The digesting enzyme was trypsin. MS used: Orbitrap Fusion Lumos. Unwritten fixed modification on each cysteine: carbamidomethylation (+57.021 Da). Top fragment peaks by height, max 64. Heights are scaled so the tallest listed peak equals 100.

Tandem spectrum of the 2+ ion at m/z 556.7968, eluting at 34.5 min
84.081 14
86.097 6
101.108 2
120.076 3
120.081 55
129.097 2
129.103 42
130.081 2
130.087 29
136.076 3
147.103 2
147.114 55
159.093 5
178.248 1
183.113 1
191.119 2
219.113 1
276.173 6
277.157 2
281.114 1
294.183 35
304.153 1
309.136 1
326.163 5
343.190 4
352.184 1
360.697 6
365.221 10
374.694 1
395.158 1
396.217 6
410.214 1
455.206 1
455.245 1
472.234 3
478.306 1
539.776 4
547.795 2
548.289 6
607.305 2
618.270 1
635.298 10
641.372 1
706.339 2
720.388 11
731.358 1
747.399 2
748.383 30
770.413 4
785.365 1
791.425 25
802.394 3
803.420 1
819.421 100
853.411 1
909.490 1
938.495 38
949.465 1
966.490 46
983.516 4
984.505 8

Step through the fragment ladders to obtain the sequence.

In neutral form, the 2+ precursor at m/z 556.7968 has a mass of 1111.579 Da.

Reading from the C-terminal end, the y series starts at water plus a proton (19.018):
y1 147.114: +128.096 = K
y2 294.183: +147.069 = F
y3 365.221: +71.038 = A
y4 478.306: +113.085 = L/I
y5 641.372: +163.066 = Y
y6 770.413: +129.041 = E
Step from the final y ion to the whole peptide (MH+): 342.17 = a gap that fits R + W (order open)

The b series is read from the N-terminus and starts from a proton (1.007):
b2 343.190: +342.183 = a gap that fits R + W (order open)
b3 472.234: +129.044 = E
b4 635.298: +163.064 = Y
b5 748.383: +113.085 = L/I
b6 819.421: +71.038 = A
b7 966.490: +147.069 = F
MH+ less water exceeds the last b ion by 128.09, corresponding to K

Together the steps give <gap 342.183>EYLAFK, with each open stretch written as its mass. L is written for L/I.

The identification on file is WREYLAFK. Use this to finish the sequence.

- WR: calculated 342.180, observed 342.183
Total: 1111.581 Da calculated, 1111.579 Da from the precursor.

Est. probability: 99%
Explained peaks:
y1	147.11
y2	294.18
y3	365.22
y4	478.31
y5	641.37
y6	770.41
b2	343.19
b3	472.23
b4	635.30
b5	748.38
b5++	374.69
b6	819.42
b6++	410.21
b7	966.49
y1-H2O	129.10
y1-NH3	130.09
y2-H2O	276.17
y2-NH3	277.16
y7-NH3	909.49
y7-NH3++	455.25
b2-NH3	326.16
b3-NH3	455.21
b4-NH3	618.27
b5-NH3	731.36
b6-NH3	802.39
b7-NH3	949.47
a4	607.31
a5	720.39
a6	791.43
a7	938.50
precursor-H2O++	547.80
precursor-NH3++	548.29
int. AF-CO	191.12
int. AF	219.11
imm K-NH3	84.08
imm L/I	86.10
imm K	101.11
imm F	120.08
imm Y	136.08
imm W	159.09